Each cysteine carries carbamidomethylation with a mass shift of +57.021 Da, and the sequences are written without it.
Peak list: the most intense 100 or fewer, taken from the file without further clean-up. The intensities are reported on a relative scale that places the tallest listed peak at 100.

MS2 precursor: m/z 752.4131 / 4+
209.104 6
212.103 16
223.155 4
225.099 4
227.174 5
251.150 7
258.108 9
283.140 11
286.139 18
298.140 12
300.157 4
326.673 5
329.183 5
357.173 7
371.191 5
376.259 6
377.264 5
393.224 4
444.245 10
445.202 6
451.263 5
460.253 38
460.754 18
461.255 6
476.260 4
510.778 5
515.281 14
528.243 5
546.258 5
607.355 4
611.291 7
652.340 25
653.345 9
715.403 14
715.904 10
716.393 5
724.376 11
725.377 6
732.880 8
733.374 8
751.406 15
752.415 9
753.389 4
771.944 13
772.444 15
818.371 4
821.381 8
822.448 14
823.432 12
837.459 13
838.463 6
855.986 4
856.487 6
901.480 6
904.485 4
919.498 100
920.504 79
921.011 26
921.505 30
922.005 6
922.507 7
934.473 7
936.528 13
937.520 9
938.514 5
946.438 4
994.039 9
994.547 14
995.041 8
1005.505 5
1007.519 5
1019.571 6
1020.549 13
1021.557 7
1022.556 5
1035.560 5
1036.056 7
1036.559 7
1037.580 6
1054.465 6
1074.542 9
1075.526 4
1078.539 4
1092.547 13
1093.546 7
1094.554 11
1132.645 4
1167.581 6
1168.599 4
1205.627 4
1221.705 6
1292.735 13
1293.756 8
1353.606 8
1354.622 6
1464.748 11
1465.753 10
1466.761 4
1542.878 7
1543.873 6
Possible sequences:
#1 LLSHCLLVTLAAHLPAEFTPAVHASLD[Dehydrated]K [0.80]
#2 LLSHCLLVTLAAHLPAEFTPAVHAS[Dehydrated]LDK [0.10]
The peaks do not settle the modification site.
What each peak is, assuming the first: 919.498 -> y9; 920.504 -> y9 isotope; 460.253 -> y9++; 921.505 -> y9 2nd isotope; 652.340 -> y6; 460.754 -> y9++ isotope; 772.444 -> b14++ isotope; 515.281 -> y5; 822.448 -> y8; 715.403 -> b13++; 994.547 -> b18++ isotope; 1020.549 -> y10; 837.459 -> b7; 1292.735 -> b12; 771.944 -> b14++; 936.528 -> b8; 298.140 -> internal-PAE; 1464.748 -> y14; 724.376 -> b6; 715.904 -> b13++ isotope; 444.245 -> y4; 1465.753 -> y14 isotope; 994.039 -> b18++; 653.345 -> y6 isotope; 732.880 -> y14++; 995.041 -> b18++ 2nd isotope; 1036.056 -> y20++; 1542.878 -> b14; 1021.557 -> y10 isotope; 1036.559 -> y20++ isotope; 611.291 -> b5; 922.507 -> y9 3rd isotope; 251.150 -> internal-HL; 838.463 -> b7 isotope; 1037.580 -> b9; 209.104 -> internal-AH; 1221.705 -> b11; 1019.571 -> b9-H2O; 461.255 -> y9++ 2nd isotope; 725.377 -> b6 isotope; 901.480 -> y9-H2O; 856.487 -> b16++ isotope; 1543.873 -> b14 isotope; 510.778 -> y10++; 227.174 -> b2; 326.673 -> y6++; 546.258 -> internal-PAEFT; 1035.560 -> b19-H2O++; 1022.556 -> y10 2nd isotope; 451.263 -> b4; 476.260 -> internal-PAVHA; 855.986 -> b16++; 393.224 -> internal-LAAH; 1132.645 -> b10-H2O; 223.155 -> internal-HL-CO; 1466.761 -> y14 2nd isotope; 225.099 -> internal-SH

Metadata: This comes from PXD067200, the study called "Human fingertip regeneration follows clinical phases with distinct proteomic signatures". Sample organism: Homo sapiens. Conditions of this sample: material: wound fluid; clinical group: fingertip amputation wound; treatment: silicone finger cap. Proteolysis: trypsin. Note that the instrument was Q Exactive HF.